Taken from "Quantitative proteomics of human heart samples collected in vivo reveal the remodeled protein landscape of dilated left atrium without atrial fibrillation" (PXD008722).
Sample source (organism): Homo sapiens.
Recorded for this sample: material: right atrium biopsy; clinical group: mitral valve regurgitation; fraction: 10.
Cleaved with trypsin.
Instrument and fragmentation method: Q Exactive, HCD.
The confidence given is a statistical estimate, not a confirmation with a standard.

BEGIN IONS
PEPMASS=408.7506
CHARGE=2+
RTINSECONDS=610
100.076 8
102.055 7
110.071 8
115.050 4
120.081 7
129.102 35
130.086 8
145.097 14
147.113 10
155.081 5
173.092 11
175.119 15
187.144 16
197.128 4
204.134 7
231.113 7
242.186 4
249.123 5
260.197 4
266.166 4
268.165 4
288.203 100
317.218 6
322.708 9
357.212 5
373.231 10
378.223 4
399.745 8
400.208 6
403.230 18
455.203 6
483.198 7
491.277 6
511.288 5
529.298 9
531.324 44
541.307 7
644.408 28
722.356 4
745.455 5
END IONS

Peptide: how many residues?
The peptide has 7 residues.

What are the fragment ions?
145.10 -> a2; 155.08 -> b2-H2O; 173.09 -> b2; 175.12 -> y1; 242.19 -> int IK; 266.17 -> y4++; 268.17 -> b3-H2O; 288.20 -> y2; 322.71 -> y5++; 357.21 -> int IKD; 373.23 -> y6++; 399.75 -> p-H2O++; 403.23 -> y3; 511.29 -> b5-H2O; 529.30 -> b5; 531.32 -> y4; 644.41 -> y5; 745.46 -> y6

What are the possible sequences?
- ATIKDIR - 95%

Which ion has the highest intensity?
The annotation at m/z 288.203 is y2, which stands for the last 2 residues (IR), charge 1+.

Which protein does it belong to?
5'-AMP-activated protein kinase catalytic subunit alpha-2 (PRKAA2, P54646), residues 257 to 263; number of other genes with the same peptide: 2.

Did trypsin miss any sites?
Yes, 1; the enzyme did not cut after K4.